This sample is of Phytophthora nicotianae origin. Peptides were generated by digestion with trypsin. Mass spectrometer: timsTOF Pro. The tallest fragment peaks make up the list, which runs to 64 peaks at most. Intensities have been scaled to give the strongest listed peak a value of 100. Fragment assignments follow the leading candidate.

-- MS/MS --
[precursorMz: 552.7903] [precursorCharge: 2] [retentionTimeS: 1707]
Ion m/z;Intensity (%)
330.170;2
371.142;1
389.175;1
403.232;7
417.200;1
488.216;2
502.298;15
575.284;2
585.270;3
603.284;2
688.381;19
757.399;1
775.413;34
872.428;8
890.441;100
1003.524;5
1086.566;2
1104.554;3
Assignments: 330.170 is b3, 403.232 is y3, 417.200 is b4, 488.216 is DSWV internal, 502.298 is y4, 575.284 is a5, 585.270 is b5-H2O, 603.284 is b5, 688.381 is y5, 757.399 is y6-H2O, 775.413 is y6, 872.428 is y7-H2O, 890.441 is y7, 1003.524 is y8
Putative peptide: TLDSWVIDR, probability 99%
Formula: C49H77N13O16
Mass error: +4.5 ppm
Bonds covered: 6 of 8